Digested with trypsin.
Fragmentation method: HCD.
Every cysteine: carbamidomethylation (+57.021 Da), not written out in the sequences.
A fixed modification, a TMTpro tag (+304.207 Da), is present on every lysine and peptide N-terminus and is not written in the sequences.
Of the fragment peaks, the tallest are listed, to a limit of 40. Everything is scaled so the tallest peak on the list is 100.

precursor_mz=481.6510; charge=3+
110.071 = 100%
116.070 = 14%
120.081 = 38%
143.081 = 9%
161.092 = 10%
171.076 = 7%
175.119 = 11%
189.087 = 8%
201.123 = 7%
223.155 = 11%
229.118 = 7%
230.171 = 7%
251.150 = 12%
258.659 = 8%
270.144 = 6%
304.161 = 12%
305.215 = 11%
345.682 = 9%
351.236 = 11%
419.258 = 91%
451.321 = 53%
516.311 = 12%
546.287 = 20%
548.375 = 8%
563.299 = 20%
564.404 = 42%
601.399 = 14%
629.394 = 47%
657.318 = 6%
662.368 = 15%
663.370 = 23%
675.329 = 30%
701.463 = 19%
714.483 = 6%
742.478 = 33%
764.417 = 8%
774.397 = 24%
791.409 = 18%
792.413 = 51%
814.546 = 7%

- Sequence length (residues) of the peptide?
  It contains 7 residues.

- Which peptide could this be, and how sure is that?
  NPLLHLK (confidence 99%)

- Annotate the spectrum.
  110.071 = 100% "Imm-H"
116.070 = 14% "?"
120.081 = 38% "?"
143.081 = 9% "?"
161.092 = 10% "?"
171.076 = 7% "?"
175.119 = 11% "?"
189.087 = 8% "?"
201.123 = 7% "?"
223.155 = 11% "LH-CO internal"
229.118 = 7% "?"
230.171 = 7% "?"
251.150 = 12% "LH internal"
258.659 = 8% "?"
270.144 = 6% "?"
304.161 = 12% "?"
305.215 = 11% "tag ion"
345.682 = 9% "?"
351.236 = 11% "y3^2+"
419.258 = 91% "b1"
451.321 = 53% "y1"
516.311 = 12% "b2"
546.287 = 20% "?"
548.375 = 8% "?"
563.299 = 20% "?"
564.404 = 42% "y2"
601.399 = 14% "a3"
629.394 = 47% "b3"
657.318 = 6% "?"
662.368 = 15% "?"
663.370 = 23% "?"
675.329 = 30% "?"
701.463 = 19% "y3"
714.483 = 6% "a4"
742.478 = 33% "b4"
764.417 = 8% "?"
774.397 = 24% "?"
791.409 = 18% "?"
792.413 = 51% "?"
814.546 = 7% "y4"

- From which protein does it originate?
  DNA repair protein REV1 (REV1, Q9UBZ9), residues 1059 to 1065.

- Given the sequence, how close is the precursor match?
  m/z (calc) = 481.6495; error = +3.2 ppm.

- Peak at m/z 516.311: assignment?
  Ion b2 is the peak at m/z 516.311: the first 2 residues (NP), charge 1+.

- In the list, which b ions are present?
  b1, b2, b3 and b4.